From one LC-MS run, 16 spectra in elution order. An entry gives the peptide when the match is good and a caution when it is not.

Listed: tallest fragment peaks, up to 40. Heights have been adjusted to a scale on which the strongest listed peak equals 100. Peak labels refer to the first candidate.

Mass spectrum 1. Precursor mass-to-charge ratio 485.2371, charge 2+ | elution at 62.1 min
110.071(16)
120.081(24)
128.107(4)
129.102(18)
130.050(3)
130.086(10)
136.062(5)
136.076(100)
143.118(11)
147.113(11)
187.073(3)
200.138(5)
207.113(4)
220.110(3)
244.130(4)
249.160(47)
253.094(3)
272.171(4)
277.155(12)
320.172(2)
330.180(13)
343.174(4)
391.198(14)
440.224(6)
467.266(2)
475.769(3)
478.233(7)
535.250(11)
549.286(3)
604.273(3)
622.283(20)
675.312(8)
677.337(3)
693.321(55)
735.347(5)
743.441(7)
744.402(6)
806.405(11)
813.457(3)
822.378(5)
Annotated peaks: y(1) 147.113 | y(2) 244.130 | y(3) 391.198 | y(4) 478.233 | y(5) 535.250 | y(6) 622.283 | y(7) 693.321 | y(8) 806.405 | b(2) 277.155 | y(1)-H2O 129.102 | y(1)-NH3 130.086 | y(6)-H2O 604.273 | y(7)-H2O 675.312 | b(3)-H2O 330.180 | a(2) 249.160 | Imm-F 120.081 | Imm-Y 136.076
Peptide: YLASGSFD[-18.0106]K - 85%

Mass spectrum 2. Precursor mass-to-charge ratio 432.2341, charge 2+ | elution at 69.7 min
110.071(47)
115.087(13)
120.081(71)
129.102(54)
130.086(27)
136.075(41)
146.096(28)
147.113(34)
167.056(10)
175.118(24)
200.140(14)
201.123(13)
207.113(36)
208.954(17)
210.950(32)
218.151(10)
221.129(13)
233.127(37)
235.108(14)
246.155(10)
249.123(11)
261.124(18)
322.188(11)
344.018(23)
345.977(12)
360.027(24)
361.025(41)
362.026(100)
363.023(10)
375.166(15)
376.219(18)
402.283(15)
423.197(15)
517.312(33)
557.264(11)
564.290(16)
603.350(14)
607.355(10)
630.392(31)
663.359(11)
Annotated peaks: y(1) 147.113 | y(2) 218.151 | y(4) 376.219 | y(6) 603.350 | b(2) 261.124 | b(3) 375.166 | y(1)-H2O 129.102 | y(1)-NH3 130.086 | y(2)-H2O 200.140 | y(2)-NH3 201.123 | a(1) 146.096 | a(2) 233.127 | Imm-F 120.081
Peptide: [+26.0157]-FSNISAAK - 85%

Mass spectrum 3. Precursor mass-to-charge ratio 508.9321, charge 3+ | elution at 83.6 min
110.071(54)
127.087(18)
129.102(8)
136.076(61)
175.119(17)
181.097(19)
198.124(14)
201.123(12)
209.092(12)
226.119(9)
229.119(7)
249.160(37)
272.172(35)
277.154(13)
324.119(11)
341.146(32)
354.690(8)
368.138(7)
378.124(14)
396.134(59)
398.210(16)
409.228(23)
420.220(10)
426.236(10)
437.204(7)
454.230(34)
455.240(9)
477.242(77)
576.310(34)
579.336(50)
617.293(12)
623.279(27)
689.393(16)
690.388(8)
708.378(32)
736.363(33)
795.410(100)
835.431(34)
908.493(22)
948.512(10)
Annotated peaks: y(1) 175.119 | y(2) 272.172 | y(3) 409.228 | y(5) 579.336 | y(6) 708.378 | y(6) 2+ 354.690 | y(7) 795.410 | y(7) 2+ 398.210 | y(8) 908.493 | b(2) 226.119 | b(3) 341.146 | b(4) 454.230 | b(5) 617.293 | b(2)-NH3 209.092 | b(3)-NH3 324.119 | b(4)-NH3 437.204 | a(1) 127.087 | a(2) 198.124 | a(4) 426.236 | internal IS 201.123 | internal DL 229.119 | internal LY-CO 249.160 | internal LY 277.154 | Imm-H 110.071 | Imm-Y 136.076
Peptide: [+26.0157]-QADLYISEGLHPR - 80%

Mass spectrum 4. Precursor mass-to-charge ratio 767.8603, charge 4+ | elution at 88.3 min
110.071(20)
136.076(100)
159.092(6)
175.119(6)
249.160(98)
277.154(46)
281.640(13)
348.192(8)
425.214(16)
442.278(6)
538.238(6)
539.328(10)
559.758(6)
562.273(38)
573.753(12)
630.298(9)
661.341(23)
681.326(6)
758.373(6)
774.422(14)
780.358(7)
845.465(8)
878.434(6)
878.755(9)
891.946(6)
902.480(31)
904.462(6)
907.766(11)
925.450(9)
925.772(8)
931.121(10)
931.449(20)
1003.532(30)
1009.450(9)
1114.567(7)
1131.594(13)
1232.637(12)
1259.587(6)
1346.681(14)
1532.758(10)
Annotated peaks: -
Peptide: unidentified

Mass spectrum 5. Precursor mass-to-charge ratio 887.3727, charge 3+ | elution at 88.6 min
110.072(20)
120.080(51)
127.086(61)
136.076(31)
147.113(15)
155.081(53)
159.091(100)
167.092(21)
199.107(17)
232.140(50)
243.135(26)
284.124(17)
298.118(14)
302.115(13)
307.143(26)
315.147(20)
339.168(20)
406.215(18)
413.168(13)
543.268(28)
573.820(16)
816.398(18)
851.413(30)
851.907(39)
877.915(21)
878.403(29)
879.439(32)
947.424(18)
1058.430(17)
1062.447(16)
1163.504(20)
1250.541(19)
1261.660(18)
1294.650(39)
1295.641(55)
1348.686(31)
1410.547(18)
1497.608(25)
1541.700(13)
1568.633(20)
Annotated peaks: y(1) 147.113 | y(2) 307.143 | y(3) 406.215 | y(4) 543.268 | y(6) 816.398 | y(7) 947.424 | y(8) 1062.447 | y(13) 1568.633 | b(10) 1163.504 | b(11) 1250.541 | b(12) 1410.547 | b(13) 1497.608 | Imm-H 110.072 | Imm-F 120.080 | Imm-W 159.091
Peptide: VDWQSNNTFASC[+57.0215]STDMC[+57.0215]IHVC[+57.0215]K - 99%

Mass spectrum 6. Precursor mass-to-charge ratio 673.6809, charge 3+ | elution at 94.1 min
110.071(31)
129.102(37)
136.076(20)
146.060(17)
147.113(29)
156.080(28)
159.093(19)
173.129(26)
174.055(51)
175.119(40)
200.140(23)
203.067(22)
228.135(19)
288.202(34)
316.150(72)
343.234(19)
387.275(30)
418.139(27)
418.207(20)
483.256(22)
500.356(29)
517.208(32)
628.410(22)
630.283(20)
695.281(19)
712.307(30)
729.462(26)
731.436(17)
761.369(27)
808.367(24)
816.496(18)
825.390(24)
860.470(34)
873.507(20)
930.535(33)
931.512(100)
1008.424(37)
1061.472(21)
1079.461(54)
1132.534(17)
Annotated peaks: y(1) 175.119 | y(2) 288.202 | y(3) 387.275 | y(4) 500.356 | y(5) 628.410 | y(6) 729.462 | y(7) 816.496 | y(8) 873.507 | y(9) 930.535 | b(3) 418.207 | Imm-W 159.093
Peptide: IW[+3.9949]NLNENSNGGSTQLVLR - 85%

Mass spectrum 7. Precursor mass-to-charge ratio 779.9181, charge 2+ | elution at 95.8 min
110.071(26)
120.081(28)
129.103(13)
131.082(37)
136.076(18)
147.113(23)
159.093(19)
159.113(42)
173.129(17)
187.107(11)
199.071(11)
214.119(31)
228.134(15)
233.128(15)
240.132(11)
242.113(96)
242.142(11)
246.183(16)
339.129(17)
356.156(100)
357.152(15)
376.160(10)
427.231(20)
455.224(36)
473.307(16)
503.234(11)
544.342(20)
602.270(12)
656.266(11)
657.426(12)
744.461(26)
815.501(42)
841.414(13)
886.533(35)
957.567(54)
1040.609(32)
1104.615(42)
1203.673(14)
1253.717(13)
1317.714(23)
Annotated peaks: y(1) 147.113 | y(2) 246.183 | y(4) 473.307 | y(5) 544.342 | y(6) 657.426 | y(7) 744.461 | y(8) 815.501 | y(9) 886.533 | y(10) 957.567 | y(11) 1104.615 | y(12) 1203.673 | y(13) 1317.714 | b(2) 242.113 | b(3) 356.156 | b(4) 455.224 | b(5) 602.270 | y(1)-H2O 129.103 | y(11)-CH4SO 1040.609 | y(13)-CH4SO 1253.717 | b(3)-NH3 339.129 | b(6)-NH3 656.266 | a(2) 214.119 | a(4) 427.231 | internal NI 228.134
Peptide: [+26.0157]-SQNVM[+15.9949]AAASIANIVK - 75%

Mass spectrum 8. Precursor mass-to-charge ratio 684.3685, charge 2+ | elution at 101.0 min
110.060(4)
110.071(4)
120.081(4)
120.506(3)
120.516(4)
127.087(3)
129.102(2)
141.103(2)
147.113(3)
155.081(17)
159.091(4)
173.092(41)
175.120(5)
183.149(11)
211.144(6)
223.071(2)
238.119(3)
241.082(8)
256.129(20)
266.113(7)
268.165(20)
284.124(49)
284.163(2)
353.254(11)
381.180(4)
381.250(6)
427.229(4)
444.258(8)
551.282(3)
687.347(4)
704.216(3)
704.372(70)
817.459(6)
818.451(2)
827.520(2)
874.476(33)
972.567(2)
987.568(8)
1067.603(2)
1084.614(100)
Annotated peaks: y(1) 175.120 | y(4) 444.258 | y(6) 704.372 | y(7) 817.459 | y(8) 874.476 | y(9) 987.568 | y(10) 1084.614 | b(2) 284.124 | b(3) 381.180 | b(5) 551.282 | y(4)-NH3 427.229 | y(6)-NH3 687.347 | y(10)-NH3 1067.603 | b(2)-H2O 266.113 | a(2) 256.129 | internal AT-H2O 155.081 | internal AT 173.092 | internal PL-CO 183.149 | internal PL 211.144 | internal PLG 268.165 | internal PLGL 381.250
Peptide: [+26.0157]-EQPLGLPYPATR - 90%

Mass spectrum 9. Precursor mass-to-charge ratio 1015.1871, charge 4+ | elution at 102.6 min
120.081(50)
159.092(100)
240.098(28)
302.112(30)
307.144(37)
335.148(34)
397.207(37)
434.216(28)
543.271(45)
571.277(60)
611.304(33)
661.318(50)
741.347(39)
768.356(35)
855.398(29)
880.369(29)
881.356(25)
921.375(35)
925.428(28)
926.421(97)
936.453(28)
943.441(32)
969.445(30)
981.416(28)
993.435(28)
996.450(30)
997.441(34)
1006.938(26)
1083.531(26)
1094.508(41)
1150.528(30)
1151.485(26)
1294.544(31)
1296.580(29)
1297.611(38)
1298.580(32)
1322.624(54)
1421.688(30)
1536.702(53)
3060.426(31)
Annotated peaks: y(2) 335.148 | y(3) 434.216 | y(4) 571.277 | y(10) 1294.544 | y(14) 2+ 880.369 | y(16) 2+ 981.416 | b(8) 943.441 | b(2)-NH3 240.098 | b(6)-NH3 768.356 | b(8)-H2O 925.428 | b(8)-NH3 926.421 | b(10)-NH3 1094.508 | b(12)-NH3 1322.624 | b(12)-H2O 2+ 661.318 | b(13)-NH3 1421.688 | b(14)-NH3 1536.702 | internal DW 302.112 | internal PALD 397.207 | internal PALDVD 611.304 | Imm-F 120.081 | Imm-W 159.092
Peptide: QQFPFHSAPALDVDWQNN[+0.9840]TTFASC[+57.0215]STDM[+15.9949]C[+57.0215]IHVC[+57.0215]R - 25% or QQFPFHSAPALDVDWQN[+0.9840]NTTFASC[+57.0215]STDM[+15.9949]C[+57.0215]IHVC[+57.0215]R - 20% or QQFPFHSAPALDVDWQ[+0.9840]NNTTFASC[+57.0215]STDM[+15.9949]C[+57.0215]IHVC[+57.0215]R - 5%

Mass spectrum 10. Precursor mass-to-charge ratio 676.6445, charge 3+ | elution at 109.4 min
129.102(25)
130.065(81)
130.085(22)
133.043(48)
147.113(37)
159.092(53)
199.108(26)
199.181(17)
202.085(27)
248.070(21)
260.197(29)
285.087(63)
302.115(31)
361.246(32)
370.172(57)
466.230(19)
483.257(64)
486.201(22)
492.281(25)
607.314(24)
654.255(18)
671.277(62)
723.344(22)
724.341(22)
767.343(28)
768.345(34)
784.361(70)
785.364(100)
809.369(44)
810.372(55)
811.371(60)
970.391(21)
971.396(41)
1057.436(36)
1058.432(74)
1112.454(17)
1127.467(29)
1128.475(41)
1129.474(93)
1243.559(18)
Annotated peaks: y(1) 147.113 | y(2) 260.197 | y(3) 361.246 | y(4) 492.281 | y(5) 607.314 | y(7) 809.369 | y(10) 1127.467 | b(2) 302.115 | b(4) 486.201 | y(1)-H2O 129.102 | y(1)-NH3 130.085 | Imm-C(cam) 133.043 | Imm-W 159.092 | y(7) isotope 810.372 | y(10) isotope 1128.475
Peptide: WDPSGMLLASC[+57.0215]SDDMTLK via the M+1 peak - 90%

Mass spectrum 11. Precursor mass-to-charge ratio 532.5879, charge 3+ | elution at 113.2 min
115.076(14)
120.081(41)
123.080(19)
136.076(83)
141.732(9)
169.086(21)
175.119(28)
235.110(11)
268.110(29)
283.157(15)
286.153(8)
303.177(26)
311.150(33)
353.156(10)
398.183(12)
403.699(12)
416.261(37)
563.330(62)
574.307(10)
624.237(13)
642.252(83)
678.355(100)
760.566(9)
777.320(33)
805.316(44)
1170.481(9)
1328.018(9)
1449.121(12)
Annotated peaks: y(1) 175.119 | y(2) 303.177 | y(3) 416.261 | y(4) 563.330 | y(5) 678.355 | b(2) 311.150 | b(3) 398.183 | b(5) 642.252 | b(6) 805.316 | y(2)-NH3 286.153 | b(5)-H2O 624.237 | a(2) 283.157 | a(6) 777.320 | Imm-F 120.081 | Imm-Y 136.076
Peptide: [+26.0157]-FHSEDYIDFLQR - 85%

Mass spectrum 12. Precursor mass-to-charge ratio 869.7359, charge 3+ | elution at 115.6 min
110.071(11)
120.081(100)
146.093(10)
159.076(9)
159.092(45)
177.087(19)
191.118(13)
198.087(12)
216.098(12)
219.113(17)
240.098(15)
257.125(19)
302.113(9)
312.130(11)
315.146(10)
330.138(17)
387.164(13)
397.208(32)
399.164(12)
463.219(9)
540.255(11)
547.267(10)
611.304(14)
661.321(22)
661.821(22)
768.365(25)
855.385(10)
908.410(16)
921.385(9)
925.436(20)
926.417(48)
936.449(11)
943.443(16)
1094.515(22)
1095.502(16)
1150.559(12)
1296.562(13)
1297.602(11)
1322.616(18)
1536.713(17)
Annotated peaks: y(2) 177.087 | b(2) 257.125 | b(8) 943.443 | y(2)-H2O 159.076 | b(2)-NH3 240.098 | b(3)-NH3 387.164 | b(7)-NH3 855.385 | b(8)-H2O 925.436 | b(8)-NH3 926.417 | b(8)-H2O 2+ 463.219 | b(10)-NH3 1094.515 | b(10)-H2O 2+ 547.267 | b(12)-NH3 1322.616 | b(12)-H2O 2+ 661.321 | b(12)-NH3 2+ 661.821 | b(14)-NH3 1536.713 | b(14)-H2O 2+ 768.365 | internal FA-CO 191.118 | internal QS-H2O 198.087 | internal QS 216.098 | internal FA 219.113 | internal DW 302.113 | internal QSN-H2O 312.130 | internal WQ 315.146 | internal QSN 330.138 | internal PALD 397.208 | internal PFHSA 540.255 | internal PALDVD 611.304 | Imm-H 110.071 | Imm-F 120.081 | Imm-W 159.092
Peptide: QQFPFHSAPALDVDWQSNNTFAS - 60%

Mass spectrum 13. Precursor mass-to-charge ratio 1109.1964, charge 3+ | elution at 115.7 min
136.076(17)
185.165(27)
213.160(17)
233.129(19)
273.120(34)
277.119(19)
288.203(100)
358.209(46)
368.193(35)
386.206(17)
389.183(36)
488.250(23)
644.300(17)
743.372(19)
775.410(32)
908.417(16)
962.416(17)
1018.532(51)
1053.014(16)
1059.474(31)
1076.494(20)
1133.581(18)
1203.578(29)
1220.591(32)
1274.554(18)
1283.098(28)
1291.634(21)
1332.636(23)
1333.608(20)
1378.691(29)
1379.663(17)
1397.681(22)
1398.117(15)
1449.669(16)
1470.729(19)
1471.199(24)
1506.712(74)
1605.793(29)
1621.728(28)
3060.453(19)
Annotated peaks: y(2) 288.203 | y(6) 775.410 | y(9) 1018.532 | y(10) 1133.581 | y(11) 1220.591 | y(12) 1291.634 | y(15) 1506.712 | y(16) 1605.793 | y(21) 2+ 1053.014 | y(24) 2+ 1283.098 | y(25) 2+ 1332.636 | b(4) 273.120 | b(5) 386.206 | y(11)-NH3 1203.578 | b(5)-H2O 368.193 | b(7)-H2O 644.300 | b(8)-H2O 743.372 | b(12)-H2O 1274.554 | a(5) 358.209 | internal VL-CO 185.165 | internal VL 213.160 | internal FE 277.119
Peptide: GTGGIFEVC[+57.0215]WNAAGDK[+57.0215]VGASASDGSVC[+57.0215]VLDLR - 30% or GTGGIFEVC[+57.0215]WNAAGD[+57.0215]KVGASASDGSVC[+57.0215]VLDLR - 10%
Same sequence; the site is what is uncertain.

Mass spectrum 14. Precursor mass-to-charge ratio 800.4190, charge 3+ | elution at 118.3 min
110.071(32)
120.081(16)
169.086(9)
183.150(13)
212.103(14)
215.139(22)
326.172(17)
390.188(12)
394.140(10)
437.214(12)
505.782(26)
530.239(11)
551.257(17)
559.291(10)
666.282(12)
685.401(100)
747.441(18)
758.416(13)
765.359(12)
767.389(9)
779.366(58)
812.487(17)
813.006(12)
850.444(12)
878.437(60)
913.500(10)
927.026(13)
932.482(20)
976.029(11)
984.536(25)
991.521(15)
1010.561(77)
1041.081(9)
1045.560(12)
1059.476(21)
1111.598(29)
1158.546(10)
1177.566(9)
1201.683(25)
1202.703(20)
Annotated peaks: y(6) 685.401 | y(8) 913.500 | y(9) 1010.561 | y(9) 2+ 505.782 | y(10) 1111.598 | b(5) 559.291 | y(19)-H2O 2+ 976.029 | b(11)-NH3 1059.476 | b(12)-NH3 1158.546 | internal PLD 326.172 | Imm-F 120.081
Peptide: PSVFQGTNGTSVITPLDPTAQLR - 60%

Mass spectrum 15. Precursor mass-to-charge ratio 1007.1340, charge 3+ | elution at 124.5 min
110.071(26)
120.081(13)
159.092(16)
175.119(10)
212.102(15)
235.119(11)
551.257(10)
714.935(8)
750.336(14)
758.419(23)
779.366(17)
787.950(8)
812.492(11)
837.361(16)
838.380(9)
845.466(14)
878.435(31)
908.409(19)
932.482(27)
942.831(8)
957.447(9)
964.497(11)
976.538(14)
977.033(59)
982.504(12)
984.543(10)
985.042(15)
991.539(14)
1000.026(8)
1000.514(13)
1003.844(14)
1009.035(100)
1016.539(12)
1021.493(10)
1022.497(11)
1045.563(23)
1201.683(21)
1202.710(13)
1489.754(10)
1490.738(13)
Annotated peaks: -
Peptide: no peptide assigned

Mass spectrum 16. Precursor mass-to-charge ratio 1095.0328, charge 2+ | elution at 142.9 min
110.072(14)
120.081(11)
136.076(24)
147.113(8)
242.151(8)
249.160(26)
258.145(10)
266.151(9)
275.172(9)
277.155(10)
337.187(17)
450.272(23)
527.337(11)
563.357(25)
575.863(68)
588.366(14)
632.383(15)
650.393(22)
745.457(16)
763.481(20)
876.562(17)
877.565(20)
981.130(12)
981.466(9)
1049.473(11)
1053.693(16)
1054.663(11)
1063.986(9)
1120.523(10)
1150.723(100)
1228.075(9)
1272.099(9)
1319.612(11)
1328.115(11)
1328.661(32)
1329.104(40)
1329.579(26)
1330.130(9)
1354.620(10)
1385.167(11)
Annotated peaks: -
Peptide: no reliable match

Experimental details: Sample origin: Mus musculus. Sample details: strain: Flp-In T-REx 293; material: cells; genotype: TBLR1 knockout; treatment: bait: wild-type TBLR1-mCherry. Digestion enzyme: trypsin. Fragmentation type: HCD.